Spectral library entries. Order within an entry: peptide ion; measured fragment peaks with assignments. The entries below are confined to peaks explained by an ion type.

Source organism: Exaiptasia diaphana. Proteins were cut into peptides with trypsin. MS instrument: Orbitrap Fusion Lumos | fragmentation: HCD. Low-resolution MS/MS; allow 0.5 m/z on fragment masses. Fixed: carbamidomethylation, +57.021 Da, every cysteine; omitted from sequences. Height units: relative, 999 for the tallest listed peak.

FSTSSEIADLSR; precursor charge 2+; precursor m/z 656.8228
158.13:469 y1-NH3,175.13:598 y1,207.21:502 a2,217.14:546 b2-H2O,244.25:425 y2-H2O,
262.15:706 y2,375.25:627 y3,402.44:451 y7 2+,490.34:372 y4,561.34:775 y5,
674.48:764 y6,803.45:999 y7,890.50:991 y8,891.51:431 y8 13C,977.52:729 y9,
978.61:396 y9 13C,1078.64:541 y10,1079.56:363 y10 13C,1165.64:394 y11
Confidence in the match: 0.99

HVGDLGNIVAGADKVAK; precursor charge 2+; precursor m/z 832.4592
129.17:999 y1-H2O,147.15:385 y1,201.10:198 y2-NH3,209.18:824 a2,218.19:242 y2,
237.22:665 b2,317.34:187 y3,409.21:313 b4,445.37:266 y4,522.37:227 b5,
542.42:248 y5-H2O,688.57:263 y7,693.39:195 b7,724.06:232 b15 2+,759.54:419 y8,
806.45:359 b8,823.70:405 p-H2O 2+,858.55:238 y9,905.50:271 b9,976.60:253 b10,
1142.73:216 y12,1219.67:232 b13,1427.81:259 y15
Confidence in the match: 0.99

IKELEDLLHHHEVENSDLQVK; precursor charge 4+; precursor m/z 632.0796
129.17:999 y1-H2O,147.17:212 y1,244.21:182 y4 2+,487.36:192 y4,602.44:131 y5,
683.61:168 b11 2+,786.48:262 y13 2+ or y7-NH3,803.56:150 y7,932.53:143 y8,936.49:564 b8-H2O,
937.46:325 b8-H2O 13C
Confidence in the match: 0.99

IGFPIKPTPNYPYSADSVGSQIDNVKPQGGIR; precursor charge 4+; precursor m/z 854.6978
120.09:727 Imm-F,136.01:616 Imm-Y,175.12:229 y1,627.39:999 y6,628.42:451 y6 13C,
643.44:241 y19 3+,730.47:382 y21 3+,755.53:421 y7,756.48:220 y7 13C,784.52:498 y22 3+ or y15 2+,
828.44:228 y16 2+,837.53:211 b8-NH3 or y8-NH3,885.68:424 y17 2+,921.25:366 y18 2+,964.77:894 y19 2+,
968.55:339 y9,969.61:233 y9 13C,1046.40:457 y20 2+ or b20 2+,1065.65:352 b10,1083.65:296 y10,
1094.84:931 y21 2+,1176.41:237 y22 2+,1228.74:356 b11,1229.70:279 b11 13C,1324.73:259 y12
Confidence in the match: 0.99